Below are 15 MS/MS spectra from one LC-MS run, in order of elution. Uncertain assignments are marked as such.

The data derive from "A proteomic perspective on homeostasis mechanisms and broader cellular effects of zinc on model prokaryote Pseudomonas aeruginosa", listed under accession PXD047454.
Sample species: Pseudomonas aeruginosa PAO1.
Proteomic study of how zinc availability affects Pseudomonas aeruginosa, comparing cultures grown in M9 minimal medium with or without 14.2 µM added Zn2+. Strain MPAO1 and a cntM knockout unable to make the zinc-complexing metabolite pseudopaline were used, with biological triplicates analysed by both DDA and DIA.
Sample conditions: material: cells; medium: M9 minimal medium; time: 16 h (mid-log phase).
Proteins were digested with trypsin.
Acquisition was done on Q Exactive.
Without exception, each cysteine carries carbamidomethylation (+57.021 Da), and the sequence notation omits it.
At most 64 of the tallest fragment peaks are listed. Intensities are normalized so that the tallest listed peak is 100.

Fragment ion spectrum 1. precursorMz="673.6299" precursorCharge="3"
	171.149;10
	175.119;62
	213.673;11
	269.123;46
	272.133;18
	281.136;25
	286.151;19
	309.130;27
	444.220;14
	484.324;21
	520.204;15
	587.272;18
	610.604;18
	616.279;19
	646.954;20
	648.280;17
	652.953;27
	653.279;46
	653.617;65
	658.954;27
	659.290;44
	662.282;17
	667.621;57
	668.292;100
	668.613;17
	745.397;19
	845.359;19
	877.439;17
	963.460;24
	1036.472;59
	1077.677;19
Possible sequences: unknown
Observed mass: 2017.868 Da

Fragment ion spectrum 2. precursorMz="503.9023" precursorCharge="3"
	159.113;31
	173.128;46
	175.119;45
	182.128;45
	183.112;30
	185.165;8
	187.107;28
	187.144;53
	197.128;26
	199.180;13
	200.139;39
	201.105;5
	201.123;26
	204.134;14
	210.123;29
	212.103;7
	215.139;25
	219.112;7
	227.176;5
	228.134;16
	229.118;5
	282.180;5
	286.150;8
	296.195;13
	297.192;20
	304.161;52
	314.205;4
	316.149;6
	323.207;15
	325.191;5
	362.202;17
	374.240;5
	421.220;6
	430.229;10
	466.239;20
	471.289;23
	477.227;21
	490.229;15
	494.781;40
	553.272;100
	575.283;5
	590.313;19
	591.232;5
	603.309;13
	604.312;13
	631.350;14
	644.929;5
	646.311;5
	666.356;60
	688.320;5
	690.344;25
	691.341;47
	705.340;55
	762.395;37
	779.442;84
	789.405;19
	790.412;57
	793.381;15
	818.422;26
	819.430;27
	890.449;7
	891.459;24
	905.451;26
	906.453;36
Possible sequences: none found
Observed mass: 1508.685 Da
Seems to contain ions of: VSIDLDGTGK, charge 2, m/z 502.77; its peaks: b2 = 187.107 | y2 = 204.134 | y4 = 362.202 | y5 = 477.227 | y6 = 590.313 | y7 = 705.340 | y8 = 818.422

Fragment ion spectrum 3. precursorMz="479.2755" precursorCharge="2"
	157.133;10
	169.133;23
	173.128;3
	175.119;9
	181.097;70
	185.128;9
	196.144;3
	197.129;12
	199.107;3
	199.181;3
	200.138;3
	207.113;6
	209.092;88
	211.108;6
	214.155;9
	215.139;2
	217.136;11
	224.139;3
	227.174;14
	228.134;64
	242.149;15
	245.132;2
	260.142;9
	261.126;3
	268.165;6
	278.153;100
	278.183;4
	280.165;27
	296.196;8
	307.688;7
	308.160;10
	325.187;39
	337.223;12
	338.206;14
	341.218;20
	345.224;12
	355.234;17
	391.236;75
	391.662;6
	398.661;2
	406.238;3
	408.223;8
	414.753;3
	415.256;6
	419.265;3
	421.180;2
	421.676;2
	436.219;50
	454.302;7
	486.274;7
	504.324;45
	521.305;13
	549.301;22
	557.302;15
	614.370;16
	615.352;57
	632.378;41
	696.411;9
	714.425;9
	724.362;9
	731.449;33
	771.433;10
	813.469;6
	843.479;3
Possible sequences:
#1 EPVQILMK	99%
Monoisotopic mass: 956.5365 Da
Observed mass: 956.536 Da
Ions assigned: y2 = 278.153 | y3 = 391.236 | y4 = 504.324 | y5 = 632.378 | y6 = 731.449 | y7^2+ = 414.753 | y2-H2O = 260.142 | y2-NH3 = 261.126 | y5-NH3 = 615.352 | y6-NH3 = 714.425 | y7-NH3^2+ = 406.238 | b2-H2O = 209.092 | b3-H2O = 308.160 | b4-H2O = 436.219 | b5-H2O = 549.301 | a2 = 199.107 | int. PV-CO = 169.133 | int. PV = 197.129 | int. IL-CO = 199.181 | int. VQ-CO = 200.138 | int. QI-CO = 214.155 | int. LM-CO = 217.136 | int. IL = 227.174 | int. VQ = 228.134 | int. QI = 242.149 | int. LM = 245.132 | int. PVQ = 325.187 | int. VQI = 341.218 | int. QIL = 355.234 | int. VQIL = 454.302 | int. QILM = 486.274

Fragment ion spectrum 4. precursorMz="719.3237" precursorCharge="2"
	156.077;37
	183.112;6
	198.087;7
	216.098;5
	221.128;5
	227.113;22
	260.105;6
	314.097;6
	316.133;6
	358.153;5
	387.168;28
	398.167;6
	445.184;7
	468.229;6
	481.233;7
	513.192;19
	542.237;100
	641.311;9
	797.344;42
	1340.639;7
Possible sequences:
#1 SQQNPRCPYCK	35%
#2 something unlisted	65%
Observed mass: 1436.633 Da
Ions assigned: b2 = 216.098 | b2-H2O = 198.087

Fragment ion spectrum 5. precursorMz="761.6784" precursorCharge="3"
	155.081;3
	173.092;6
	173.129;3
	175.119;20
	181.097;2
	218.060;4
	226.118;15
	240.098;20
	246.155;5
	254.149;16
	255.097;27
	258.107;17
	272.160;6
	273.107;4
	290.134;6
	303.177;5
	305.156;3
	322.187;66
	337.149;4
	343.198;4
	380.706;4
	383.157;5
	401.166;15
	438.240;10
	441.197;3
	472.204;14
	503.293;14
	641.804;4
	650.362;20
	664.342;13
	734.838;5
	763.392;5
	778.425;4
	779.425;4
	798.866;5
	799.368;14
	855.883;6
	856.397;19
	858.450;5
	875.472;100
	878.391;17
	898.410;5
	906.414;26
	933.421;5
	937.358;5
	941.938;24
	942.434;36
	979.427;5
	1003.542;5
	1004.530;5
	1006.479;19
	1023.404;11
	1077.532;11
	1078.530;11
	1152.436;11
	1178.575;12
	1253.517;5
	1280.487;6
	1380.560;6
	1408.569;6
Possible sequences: unidentified
Observed mass: 2282.013 Da

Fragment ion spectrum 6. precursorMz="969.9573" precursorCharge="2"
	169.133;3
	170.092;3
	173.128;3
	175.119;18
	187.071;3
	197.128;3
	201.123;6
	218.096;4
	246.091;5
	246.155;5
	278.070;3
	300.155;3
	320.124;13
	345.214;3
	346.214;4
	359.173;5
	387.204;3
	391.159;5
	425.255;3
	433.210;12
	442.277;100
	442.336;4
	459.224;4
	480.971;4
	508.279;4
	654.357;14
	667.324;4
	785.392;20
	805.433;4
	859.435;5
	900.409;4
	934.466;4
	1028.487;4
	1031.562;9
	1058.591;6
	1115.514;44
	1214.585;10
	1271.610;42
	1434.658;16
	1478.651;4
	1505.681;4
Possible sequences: no peptide assigned
Observed mass: 1937.900 Da
Seems to contain ions of: LGFDAYGVSQDMPDPVAR, charge 2, m/z 969.45; its peaks: y1 = 175.119 | y2 = 246.155 | b4 = 433.210 | y4 = 442.277 | y6 = 654.357 | y7 = 785.392 | y9 = 1028.487 | y10 = 1115.514 | y11 = 1214.585 | y12 = 1271.610

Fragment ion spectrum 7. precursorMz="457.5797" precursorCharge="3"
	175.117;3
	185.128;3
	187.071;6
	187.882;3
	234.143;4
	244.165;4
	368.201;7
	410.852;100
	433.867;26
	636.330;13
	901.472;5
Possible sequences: unidentified
Observed mass: 1369.717 Da

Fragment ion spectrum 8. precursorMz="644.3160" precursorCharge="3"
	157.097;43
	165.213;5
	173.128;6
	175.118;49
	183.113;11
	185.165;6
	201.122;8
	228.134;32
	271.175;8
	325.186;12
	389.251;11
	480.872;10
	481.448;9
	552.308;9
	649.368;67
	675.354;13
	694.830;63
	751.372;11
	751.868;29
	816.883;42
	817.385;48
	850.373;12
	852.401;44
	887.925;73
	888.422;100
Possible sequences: not identified
Observed mass: 1929.926 Da

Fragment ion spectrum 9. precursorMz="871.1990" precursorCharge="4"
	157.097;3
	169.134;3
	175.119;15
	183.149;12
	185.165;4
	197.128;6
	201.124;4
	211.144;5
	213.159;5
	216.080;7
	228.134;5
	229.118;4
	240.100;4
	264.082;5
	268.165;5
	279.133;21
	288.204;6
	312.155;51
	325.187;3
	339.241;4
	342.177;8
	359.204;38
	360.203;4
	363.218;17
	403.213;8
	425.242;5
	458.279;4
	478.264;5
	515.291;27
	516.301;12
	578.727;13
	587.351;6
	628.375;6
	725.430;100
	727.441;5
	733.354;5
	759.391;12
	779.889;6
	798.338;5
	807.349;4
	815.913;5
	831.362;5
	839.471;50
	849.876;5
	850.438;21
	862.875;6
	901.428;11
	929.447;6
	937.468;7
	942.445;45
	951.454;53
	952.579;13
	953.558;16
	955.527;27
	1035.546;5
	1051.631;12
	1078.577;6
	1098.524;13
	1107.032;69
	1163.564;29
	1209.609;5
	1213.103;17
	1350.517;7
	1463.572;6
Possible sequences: no confident match
Observed mass: 3480.767 Da

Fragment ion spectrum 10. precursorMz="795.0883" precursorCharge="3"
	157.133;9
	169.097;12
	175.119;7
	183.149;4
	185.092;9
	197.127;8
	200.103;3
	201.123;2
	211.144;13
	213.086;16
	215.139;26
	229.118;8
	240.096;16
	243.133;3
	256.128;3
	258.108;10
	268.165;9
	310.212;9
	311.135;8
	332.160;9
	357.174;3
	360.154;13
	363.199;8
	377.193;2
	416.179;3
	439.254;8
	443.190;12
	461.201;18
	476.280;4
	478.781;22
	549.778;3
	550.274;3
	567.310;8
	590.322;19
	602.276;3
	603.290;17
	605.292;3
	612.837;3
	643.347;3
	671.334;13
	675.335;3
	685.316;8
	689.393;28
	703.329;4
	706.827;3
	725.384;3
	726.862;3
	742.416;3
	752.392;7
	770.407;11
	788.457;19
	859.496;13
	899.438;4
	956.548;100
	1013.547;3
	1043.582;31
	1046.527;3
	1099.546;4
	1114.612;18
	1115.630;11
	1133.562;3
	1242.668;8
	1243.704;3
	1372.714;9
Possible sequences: no confident match
Observed mass: 2382.243 Da

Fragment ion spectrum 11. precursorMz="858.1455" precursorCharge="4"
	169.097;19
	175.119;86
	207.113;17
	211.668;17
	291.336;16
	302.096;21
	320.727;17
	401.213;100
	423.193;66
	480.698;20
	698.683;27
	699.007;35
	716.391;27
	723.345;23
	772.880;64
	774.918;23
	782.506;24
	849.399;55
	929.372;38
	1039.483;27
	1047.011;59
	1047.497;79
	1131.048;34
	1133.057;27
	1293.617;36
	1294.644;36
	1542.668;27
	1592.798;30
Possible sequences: no peptide assigned
Observed mass: 3428.553 Da

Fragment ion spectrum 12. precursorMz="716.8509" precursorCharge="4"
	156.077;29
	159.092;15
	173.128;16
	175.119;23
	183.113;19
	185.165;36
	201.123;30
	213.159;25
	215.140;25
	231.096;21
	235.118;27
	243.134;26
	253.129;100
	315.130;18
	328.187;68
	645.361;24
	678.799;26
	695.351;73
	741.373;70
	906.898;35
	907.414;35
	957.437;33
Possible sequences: no confident match
Observed mass: 2863.374 Da

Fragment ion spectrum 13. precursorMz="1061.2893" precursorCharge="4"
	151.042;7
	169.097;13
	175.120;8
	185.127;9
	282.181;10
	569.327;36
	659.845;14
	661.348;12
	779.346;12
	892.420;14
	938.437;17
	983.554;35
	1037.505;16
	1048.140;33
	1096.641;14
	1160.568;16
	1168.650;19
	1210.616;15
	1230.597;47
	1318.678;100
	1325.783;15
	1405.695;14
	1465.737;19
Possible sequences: no confident match
Observed mass: 4241.128 Da

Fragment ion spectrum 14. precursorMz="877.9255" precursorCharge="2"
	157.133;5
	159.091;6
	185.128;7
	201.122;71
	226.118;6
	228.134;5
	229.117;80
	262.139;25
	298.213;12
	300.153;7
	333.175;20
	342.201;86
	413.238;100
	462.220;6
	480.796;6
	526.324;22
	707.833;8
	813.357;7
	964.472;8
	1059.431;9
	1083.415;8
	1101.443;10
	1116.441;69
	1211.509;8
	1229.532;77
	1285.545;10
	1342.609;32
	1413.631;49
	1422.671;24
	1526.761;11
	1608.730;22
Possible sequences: no confident match
Observed mass: 1753.836 Da

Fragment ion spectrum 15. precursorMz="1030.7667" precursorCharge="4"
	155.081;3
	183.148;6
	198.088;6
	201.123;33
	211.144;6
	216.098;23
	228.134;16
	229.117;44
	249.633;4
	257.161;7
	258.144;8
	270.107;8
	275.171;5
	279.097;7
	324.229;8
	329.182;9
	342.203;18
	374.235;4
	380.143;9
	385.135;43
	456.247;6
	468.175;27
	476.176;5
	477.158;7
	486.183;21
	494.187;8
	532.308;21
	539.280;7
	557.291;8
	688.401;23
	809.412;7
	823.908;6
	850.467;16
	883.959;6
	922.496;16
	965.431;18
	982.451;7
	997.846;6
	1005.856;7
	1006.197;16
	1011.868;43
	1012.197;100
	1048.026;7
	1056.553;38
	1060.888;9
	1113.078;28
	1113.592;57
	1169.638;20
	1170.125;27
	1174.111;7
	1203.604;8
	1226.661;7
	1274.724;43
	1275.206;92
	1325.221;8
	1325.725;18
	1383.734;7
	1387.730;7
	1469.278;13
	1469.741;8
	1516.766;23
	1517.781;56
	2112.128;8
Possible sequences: unassigned
Observed mass: 4119.038 Da